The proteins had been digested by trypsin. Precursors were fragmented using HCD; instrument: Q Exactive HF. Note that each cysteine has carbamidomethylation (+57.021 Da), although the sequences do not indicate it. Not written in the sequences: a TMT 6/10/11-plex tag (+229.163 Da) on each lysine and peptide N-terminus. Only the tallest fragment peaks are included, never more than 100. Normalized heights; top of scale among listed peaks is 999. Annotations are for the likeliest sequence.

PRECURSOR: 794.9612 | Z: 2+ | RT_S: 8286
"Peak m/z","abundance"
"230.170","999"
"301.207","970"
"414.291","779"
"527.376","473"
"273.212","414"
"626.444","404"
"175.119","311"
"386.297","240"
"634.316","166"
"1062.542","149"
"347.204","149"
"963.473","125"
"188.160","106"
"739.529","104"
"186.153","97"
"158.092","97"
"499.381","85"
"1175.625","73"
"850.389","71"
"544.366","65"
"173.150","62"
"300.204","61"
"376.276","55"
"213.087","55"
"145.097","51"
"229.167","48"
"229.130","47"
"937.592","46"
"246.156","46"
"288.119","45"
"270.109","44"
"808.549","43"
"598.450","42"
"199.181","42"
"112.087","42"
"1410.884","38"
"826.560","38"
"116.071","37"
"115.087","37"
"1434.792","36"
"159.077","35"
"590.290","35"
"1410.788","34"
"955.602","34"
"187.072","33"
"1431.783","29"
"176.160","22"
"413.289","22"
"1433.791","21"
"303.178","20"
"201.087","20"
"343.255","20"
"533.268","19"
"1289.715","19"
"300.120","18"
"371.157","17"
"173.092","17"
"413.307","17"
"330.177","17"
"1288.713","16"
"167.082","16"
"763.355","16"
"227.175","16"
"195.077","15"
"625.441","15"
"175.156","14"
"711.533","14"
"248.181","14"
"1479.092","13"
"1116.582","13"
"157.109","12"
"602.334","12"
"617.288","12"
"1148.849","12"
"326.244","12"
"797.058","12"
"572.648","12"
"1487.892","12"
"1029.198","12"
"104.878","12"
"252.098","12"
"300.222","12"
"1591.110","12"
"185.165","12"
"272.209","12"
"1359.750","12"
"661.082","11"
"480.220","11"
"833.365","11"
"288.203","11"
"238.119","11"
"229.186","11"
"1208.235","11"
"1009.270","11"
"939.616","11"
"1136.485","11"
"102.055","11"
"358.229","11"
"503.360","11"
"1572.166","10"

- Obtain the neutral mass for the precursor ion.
  Mass (neutral) 1587.908 Da, computed as (m/z − 1.00728) × 2.

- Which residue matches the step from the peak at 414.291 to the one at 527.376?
  Taking the difference yields 113.085, in agreement with leucine or isoleucine (L/I), residue mass 113.084.

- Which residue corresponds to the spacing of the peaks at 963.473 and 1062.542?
  The residue mass of valine (V) is 99.068, which matches the gap of 99.069.

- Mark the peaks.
  102.055 immonium E
112.087 immonium R-NH3
145.097 internal TA-CO
157.109 y1-H2O
158.092 y1-NH3
159.077 internal TG
173.092 internal TA
175.119 y1
187.072 internal GE
199.181 internal II-CO
227.175 internal II
229.130 y2-NH3
230.170 whole tag
246.156 y2
270.109 internal ETG-H2O
273.212 a1
288.119 internal ETG
301.207 b1
326.244 internal IIV
330.177 y3-NH3
347.204 y3
386.297 a2
414.291 b2
499.381 a3
527.376 b3
533.268 y5
598.450 a4
617.288 y6-NH3
626.444 b4
634.316 y6
711.533 a5
739.529 b5
763.355 y7
808.549 b6-H2O
826.560 b6
833.365 y8-NH3
850.389 y8
937.592 b7-H2O
955.602 b7
963.473 y9
1062.542 y10
1175.625 y11
1288.713 y12
1289.715 y12 isotope

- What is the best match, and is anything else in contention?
  AIIVLSETGETAR (very high)